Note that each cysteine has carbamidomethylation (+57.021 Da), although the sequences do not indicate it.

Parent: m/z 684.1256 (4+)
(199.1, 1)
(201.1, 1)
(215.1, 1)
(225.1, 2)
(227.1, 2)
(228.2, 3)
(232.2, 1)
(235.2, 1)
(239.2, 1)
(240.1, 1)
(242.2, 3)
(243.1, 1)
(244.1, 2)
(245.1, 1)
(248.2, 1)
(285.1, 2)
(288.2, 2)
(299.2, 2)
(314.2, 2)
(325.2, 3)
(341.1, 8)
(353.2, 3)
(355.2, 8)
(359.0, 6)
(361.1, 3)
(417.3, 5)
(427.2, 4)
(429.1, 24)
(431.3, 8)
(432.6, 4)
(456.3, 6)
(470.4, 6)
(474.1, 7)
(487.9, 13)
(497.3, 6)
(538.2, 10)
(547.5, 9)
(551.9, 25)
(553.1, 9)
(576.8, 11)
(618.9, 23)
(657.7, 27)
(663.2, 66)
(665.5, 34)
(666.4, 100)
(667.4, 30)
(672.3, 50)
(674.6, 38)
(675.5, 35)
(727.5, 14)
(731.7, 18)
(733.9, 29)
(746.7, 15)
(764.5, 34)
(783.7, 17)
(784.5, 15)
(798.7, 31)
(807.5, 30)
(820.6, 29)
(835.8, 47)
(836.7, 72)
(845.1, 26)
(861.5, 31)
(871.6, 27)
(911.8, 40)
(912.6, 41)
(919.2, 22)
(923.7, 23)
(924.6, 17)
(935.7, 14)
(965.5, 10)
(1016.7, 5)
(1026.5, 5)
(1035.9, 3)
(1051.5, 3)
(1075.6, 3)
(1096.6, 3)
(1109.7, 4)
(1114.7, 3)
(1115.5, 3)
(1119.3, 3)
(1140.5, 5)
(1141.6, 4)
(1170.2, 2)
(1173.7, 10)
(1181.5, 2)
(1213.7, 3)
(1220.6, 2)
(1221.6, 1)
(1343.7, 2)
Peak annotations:
  965.5 y(8)+
  547.5 y(9)++ +Q
  845.1 y(21)+++
  201.1 b(2)+ +IS
  288.2 b(3)+ +S
  538.2 b(5)+ +HI
  861.5 b(8)+ +PLI
  431.3 b(8)++
  487.9 b(9)++ +I
  551.9 b(10)++ +Q
  764.5 b(13)++ +FFM
  935.7 b(16)++ +LQT
  1109.7 b(19)++ +YGQ
  1173.7 b(20)++ +Q
  1075.6 y(9)-H2O+
  733.9 y(12)-H2O++
  871.6 y(14)-H2O++
Sequence: ISSHIPLIIQFFMLQTYGQQLQK, 0.99
Chemical formula: C128H201N31O33S | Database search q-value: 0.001 | From protein: Interferon-induced GTP-binding protein Mx1 (MX1, P20591) | Position in protein: 592-614

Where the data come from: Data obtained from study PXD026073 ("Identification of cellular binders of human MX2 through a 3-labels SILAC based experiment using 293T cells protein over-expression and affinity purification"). Sample organism: Homo sapiens. The peptides result from digestion with trypsin. Data were collected on LTQ Orbitrap Velos. Low-resolution MS/MS; allow 0.5 m/z on fragment masses.